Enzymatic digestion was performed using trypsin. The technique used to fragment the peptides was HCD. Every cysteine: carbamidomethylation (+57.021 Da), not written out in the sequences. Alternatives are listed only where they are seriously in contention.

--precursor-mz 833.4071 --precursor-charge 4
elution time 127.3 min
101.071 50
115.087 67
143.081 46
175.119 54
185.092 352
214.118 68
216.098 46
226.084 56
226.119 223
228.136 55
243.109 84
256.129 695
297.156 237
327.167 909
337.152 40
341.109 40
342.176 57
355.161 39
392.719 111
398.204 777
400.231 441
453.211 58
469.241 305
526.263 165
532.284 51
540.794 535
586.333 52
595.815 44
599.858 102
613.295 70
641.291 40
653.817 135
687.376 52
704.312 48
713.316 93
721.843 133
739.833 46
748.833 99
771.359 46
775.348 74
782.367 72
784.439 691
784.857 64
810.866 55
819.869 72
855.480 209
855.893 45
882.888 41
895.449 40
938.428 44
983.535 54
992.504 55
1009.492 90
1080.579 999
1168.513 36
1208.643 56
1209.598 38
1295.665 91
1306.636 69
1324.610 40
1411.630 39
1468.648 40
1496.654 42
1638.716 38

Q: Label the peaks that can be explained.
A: 175.119 -> y1, 400.231 -> y4, 586.333 -> y6, 687.376 -> y7, 784.439 -> y8, 392.719 -> y8^2, 983.535 -> y10, 1080.579 -> y11, 540.794 -> y11^2, 1208.643 -> y12, 1295.665 -> y13, 185.092 -> b2, 256.129 -> b3, 327.167 -> b4, 398.204 -> b5, 469.241 -> b6, 526.263 -> b7, 613.295 -> b8, 771.359 -> b10, 532.284 -> y11-17^2, 595.815 -> y12-18^2, 938.428 -> b21-18^2, 228.136 -> a3, 115.087 -> int. AA-28, 143.081 -> int. AA, 214.118 -> int. AAA, 216.098 -> int. SQ, 226.119 -> int. QP, 297.156 -> int. PQA, 355.161 -> int. EGPA, 641.291 -> int. PREEE, 101.071 -> imm(Q)

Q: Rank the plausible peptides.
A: {"[Acetyl]-AAAAAAGSGTPREEEGPAGEAAASQPQAPTSVPGAR": "99%"}

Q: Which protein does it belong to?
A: DNA polymerase epsilon subunit 4 (POLE4, Q9NR33), residues 2 to 37.

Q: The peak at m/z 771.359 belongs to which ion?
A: Peak at m/z 771.359, assigned b10: the first 10 residues (AAAAAAGSGT), charge 1+.